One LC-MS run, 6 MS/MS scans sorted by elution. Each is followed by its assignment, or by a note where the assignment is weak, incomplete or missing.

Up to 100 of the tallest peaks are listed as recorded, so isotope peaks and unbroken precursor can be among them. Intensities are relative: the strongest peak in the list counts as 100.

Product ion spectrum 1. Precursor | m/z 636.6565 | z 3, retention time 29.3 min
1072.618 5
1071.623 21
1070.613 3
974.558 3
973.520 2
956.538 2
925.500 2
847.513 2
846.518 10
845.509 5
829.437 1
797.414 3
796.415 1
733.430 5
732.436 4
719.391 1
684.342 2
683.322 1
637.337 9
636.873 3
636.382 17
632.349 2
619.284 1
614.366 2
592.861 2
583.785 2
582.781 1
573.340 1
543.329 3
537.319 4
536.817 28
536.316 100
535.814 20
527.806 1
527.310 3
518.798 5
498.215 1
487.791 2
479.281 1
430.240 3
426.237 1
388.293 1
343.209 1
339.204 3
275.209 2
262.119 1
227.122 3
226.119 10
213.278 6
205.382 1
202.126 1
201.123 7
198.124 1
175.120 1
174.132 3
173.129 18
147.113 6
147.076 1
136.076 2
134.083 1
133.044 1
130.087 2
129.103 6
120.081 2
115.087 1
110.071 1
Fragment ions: imm(H) (110.071); y1 (175.120); y3 (343.209); y4 (430.240); y5 (543.329); b11^2 (583.785); y6 (614.366); b5 (632.349); b13^2 (683.322); b6 (719.391); y8 (829.437); y10 (973.520)
Likeliest peptide: H(cam)NLPLSSESGSQAISPAR
Estimated probability: 25%
Other contenders: (cam)-HNLPLSSESGSQAISPAR, probability 10%
Too few site-determining ions to place the modification firmly.

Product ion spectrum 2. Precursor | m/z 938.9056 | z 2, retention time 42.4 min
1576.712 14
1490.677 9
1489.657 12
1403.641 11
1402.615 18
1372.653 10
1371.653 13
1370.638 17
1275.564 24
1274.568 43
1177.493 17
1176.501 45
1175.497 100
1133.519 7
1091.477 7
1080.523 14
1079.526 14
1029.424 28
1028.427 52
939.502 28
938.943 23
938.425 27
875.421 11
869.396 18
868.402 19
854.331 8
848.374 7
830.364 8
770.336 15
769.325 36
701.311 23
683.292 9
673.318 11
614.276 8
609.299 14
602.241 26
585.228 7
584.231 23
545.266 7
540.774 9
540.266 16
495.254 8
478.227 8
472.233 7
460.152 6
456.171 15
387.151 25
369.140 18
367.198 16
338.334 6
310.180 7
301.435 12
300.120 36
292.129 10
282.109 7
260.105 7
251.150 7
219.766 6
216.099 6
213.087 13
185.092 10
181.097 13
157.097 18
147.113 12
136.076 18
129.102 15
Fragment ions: y1-18 (129.102); imm(Y) (136.076); y1 (147.113); a2 (157.097); b2 (185.092); internal-PD (213.087); internal-SQ (216.099); internal-C(cam)V (260.105); b3-18 (282.109); b3 (300.120); y2 (310.180); y3 (367.198); b4-18 (369.140); b4 (387.151); b5-18 (456.171); y4-17 (478.227); y4 (495.254); b6-18 (584.231); b6 (602.241); y5 (609.299); internal-PDSSQV (614.276); a7 (673.318); b7-18 (683.292); b7 (701.311); y6 (769.325); b8-18 (830.364); b8 (848.374); y7 (868.402); y8 (1028.427); y8 iso1 (1029.424); y9 (1175.497); y9 iso1 (1176.501); y10 (1274.568); y10 iso1 (1275.564); y11 (1402.615); y12 (1489.657)
Likeliest peptide: SPDSSQVFC(cam)VC(cam)NQGYK via the M+1 peak
Estimated probability: 99%
PTMs: carbamidomethylation on C9 and carbamidomethylation on C11
Elemental formula: C78H118N22O28S2
Theoretical neutral mass: 1874.7927 Da
From protein: Laminin subunit beta-1 (lamb1a, Q8JHV7)

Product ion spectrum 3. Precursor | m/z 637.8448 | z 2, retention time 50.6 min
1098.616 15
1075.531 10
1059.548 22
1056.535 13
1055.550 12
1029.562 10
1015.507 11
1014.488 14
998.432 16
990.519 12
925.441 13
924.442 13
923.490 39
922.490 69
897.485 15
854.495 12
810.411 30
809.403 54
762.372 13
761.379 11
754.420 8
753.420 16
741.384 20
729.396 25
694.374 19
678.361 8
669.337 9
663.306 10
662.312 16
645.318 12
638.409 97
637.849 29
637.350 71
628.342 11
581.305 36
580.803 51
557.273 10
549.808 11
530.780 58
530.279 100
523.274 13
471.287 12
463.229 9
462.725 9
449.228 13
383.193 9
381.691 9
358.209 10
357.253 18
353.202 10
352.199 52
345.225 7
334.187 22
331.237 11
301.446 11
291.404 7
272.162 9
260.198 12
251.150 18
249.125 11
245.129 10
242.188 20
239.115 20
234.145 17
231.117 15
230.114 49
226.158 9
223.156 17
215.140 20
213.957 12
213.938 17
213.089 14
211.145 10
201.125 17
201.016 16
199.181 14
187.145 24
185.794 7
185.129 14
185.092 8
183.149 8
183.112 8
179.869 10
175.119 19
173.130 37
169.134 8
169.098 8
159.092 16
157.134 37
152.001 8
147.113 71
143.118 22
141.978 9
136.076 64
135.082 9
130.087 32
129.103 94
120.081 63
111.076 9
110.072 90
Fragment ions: imm(H) (110.072); imm(H) iso1 (111.076); imm(F) (120.081); y1-18 (129.103); y1-17 (130.087); y1 (147.113); internal-AL-28 (157.134); internal-AL (185.129); a2 (187.145); b2 (215.140); internal-HI-28 (223.156); internal-TH (239.115); y2-18 (242.188); internal-HI (251.150); y2 (260.198); y3 (331.237); b3-18 (334.187); b3 (352.199); b3 iso1 (353.202); y9^2 (530.279); y9^2 iso1 (530.780); y10^2 (580.803); y10^2 iso1 (581.305); prec-18^2 (628.342); y6 (694.374); y7 (809.403); y7 iso1 (810.411); y8 (922.490); y8 iso1 (923.490); b8-18 (925.441); b9 (1014.488); y9 (1059.548)
Likeliest peptide: ITHIDFSEALK via the M+1 peak
Estimated probability: 99%
PTMs: none
Elemental formula: C58H92N14O18
Theoretical neutral mass: 1272.6714 Da
From protein: Aldehyde oxidase 6 (aox6, F1Q5R8)

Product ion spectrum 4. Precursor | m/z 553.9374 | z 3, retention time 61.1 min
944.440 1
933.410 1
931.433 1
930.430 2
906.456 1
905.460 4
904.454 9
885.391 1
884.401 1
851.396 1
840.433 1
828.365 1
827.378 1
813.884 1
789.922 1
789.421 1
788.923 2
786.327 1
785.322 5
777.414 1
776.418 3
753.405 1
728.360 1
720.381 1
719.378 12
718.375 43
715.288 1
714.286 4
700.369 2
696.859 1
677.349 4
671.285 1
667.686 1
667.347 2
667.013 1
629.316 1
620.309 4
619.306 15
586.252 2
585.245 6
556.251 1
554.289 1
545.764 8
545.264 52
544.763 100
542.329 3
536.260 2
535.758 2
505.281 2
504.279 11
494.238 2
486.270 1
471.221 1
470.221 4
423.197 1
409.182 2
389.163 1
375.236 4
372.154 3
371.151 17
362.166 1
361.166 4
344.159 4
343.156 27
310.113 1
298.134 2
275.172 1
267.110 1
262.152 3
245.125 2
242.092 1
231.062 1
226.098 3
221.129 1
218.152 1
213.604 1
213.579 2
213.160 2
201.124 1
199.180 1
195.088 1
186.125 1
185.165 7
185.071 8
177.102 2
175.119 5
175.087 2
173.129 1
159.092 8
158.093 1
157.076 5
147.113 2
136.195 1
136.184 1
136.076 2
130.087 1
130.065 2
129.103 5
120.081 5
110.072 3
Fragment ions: imm(H) (110.072); imm(F) (120.081); y2-17 (201.124); y2 (218.152); b2 (267.110); y3 (275.172); b4 (409.182); y10-18^2 (486.270); b10^2 (535.758); b10^2 iso1 (536.260); b5 (556.251); b6 (671.285); y7 (677.349); y8 (776.418); y8 iso1 (777.414); b7 (785.322); b7 iso1 (786.327); b8 (884.401)
Likeliest peptide: HEAAFDNVVSDLSGKA
Estimated probability: 90%
PTMs: none
Elemental formula: C71H110N20O26
Theoretical neutral mass: 1658.7900 Da
Error: +0.2 ppm
From protein: Receptor expression-enhancing protein (zgc:101744, B0S784)
Termini: one end was not made by the enzyme

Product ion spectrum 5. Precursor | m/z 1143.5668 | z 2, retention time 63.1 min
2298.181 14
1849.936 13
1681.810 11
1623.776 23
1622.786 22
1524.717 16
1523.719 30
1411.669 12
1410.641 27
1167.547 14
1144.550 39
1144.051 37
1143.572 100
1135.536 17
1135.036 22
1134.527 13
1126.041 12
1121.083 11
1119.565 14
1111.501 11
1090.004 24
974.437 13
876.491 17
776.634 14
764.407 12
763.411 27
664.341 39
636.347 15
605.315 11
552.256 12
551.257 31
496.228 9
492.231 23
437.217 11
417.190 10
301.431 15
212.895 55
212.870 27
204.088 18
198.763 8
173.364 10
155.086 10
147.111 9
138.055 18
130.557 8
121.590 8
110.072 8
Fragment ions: imm(H) (110.072); y1 (147.111); b4 (437.217); y4 (492.231); b5 (551.257); b5 iso1 (552.256); y5 (605.315); a6 (636.347); b6 (664.341); b7 (763.411); b8 (876.491); b10 (1119.565); prec-17^2 (1135.036); prec-17^2 iso1 (1135.536); prec^2 (1143.572); y10 (1167.547); y12 (1410.641); y13 (1523.719); y13 iso1 (1524.717); y14 (1622.786); y14 iso1 (1623.776); b15 (1681.810); y16 (1849.936)
Likeliest peptide: LGEHNIVINEGTEQFITS(fo)EK
Estimated probability: 30%
Other contenders: LGEHNIVINEGTEQFIT(fo)SEK, probability 10%
Too few site-determining ions to place the modification firmly.

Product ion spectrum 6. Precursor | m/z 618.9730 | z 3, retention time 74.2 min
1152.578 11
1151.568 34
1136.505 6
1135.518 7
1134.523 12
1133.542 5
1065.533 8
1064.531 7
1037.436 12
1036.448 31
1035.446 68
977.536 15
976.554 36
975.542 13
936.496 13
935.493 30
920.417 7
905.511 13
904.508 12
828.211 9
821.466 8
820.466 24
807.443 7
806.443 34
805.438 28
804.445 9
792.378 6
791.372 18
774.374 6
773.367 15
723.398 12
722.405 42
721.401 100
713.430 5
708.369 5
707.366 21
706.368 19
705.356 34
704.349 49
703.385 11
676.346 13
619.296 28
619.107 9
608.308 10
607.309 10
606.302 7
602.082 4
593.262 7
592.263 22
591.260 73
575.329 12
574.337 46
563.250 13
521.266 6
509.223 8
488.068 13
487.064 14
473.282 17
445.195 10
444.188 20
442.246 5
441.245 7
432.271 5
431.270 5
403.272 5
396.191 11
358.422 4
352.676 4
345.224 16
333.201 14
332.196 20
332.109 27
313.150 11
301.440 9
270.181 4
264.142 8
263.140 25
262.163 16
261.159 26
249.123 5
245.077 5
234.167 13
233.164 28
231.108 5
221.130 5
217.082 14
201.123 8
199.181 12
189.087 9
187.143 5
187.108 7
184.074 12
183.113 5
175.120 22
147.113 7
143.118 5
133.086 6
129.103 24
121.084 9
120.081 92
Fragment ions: imm(F) (120.081); imm(F) iso1 (121.084); y1 (175.120); internal-LS(-h2o) (183.113); internal-SE-28 (189.087); internal-LS (201.123); internal-SE (217.082); internal-FT-28 (221.130); internal-FL-28 (233.164); internal-ED (245.077); internal-FT (249.123); internal-FL (261.159); internal-SED (332.109); y3 (345.224); b4 (444.188); internal-LSED (445.195); y4 (473.282); y5 (574.337); b5 (591.260); b5 iso1 (592.263); b5 iso2 (593.262); a6 (676.346); y6-18 (703.385); b6 (704.349); b6 iso1 (705.356); y6 (721.401); y6 iso1 (722.405); b7-18 (773.367); b7-18 iso1 (774.374); b7 (791.372); b7 iso1 (792.378); y7 (820.466); y7 iso1 (821.466); b8 (920.417); y8 (935.493); y8 iso1 (936.496); b9 (1035.446); b9 iso1 (1036.448); y9 (1064.531); y9 iso1 (1065.533); y10-18 (1133.542); b10 (1134.523); b10 iso1 (1135.518); y10 (1151.568); y10 iso1 (1152.578)
Likeliest peptide: M(ox)LS(-h2o)NFLSEDVFTQGLR
Estimated probability: 85%
PTMs: oxidation on M1 and dehydration on S3
Elemental formula: C82H127N21O26S
Theoretical neutral mass: 1853.8982 Da
Error: -0.5 ppm
From protein: Aminopeptidase (anpepb.1, A4FUN4)

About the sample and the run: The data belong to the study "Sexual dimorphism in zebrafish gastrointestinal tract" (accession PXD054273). The sample was obtained from Danio rerio. Label-free proteomics of the zebrafish gastrointestinal tract to identify proteins underlying sexual dimorphism in digestion, absorption and drug metabolism. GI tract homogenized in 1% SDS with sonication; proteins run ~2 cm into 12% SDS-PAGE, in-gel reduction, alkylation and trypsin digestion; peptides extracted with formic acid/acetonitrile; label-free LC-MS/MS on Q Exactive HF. Proteolytic enzyme: trypsin. Data were collected with HCD fragmentation on Q Exactive HF.